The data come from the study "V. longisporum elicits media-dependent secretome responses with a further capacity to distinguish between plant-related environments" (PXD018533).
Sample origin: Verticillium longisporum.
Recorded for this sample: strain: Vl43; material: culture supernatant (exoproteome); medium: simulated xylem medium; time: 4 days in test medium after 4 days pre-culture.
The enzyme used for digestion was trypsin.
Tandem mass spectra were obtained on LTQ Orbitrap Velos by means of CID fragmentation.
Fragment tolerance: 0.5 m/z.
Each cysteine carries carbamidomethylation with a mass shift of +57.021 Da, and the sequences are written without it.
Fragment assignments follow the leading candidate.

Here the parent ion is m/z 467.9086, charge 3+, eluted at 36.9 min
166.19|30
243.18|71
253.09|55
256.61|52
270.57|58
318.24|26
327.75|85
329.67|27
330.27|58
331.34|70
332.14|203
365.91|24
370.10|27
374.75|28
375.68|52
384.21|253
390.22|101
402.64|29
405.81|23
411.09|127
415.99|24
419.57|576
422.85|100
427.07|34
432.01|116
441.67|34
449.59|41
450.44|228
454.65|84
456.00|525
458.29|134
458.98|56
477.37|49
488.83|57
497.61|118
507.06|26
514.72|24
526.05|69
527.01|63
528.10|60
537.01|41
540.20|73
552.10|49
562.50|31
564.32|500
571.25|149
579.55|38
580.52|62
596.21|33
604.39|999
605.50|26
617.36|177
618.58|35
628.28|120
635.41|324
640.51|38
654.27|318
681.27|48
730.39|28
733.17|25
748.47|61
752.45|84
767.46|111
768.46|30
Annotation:
ion	m/z
y3 +GWK	390.22
y4 +S	477.37
y5 +S	564.32
y6 +A	635.41
y6 2+	318.24
y7 +L	748.47
y7 2+	374.75
y8 2+ +N	432.01
b2 +NQ	243.18
b3 +S	330.27
b6 +PIN	654.27
b6 2+	327.75
b7 +L	767.46
b7 2+	384.21
b8 2+ +A	419.57
b12 2+	628.28
y6-H2O	617.36
y8-H2O 2+	422.85
b7 isotope	768.46
Proposed sequence: NQSPINLASSGWK
Match confidence: almost certain
Other contenders: none
Mods: none | Elemental formula: C61H96N18O20 | Explained intensity: 43% | Precursor neutral mass: 1400.704 Da | Order not fixed by the main ion series: N1-Q2, P4-I5, G11-W12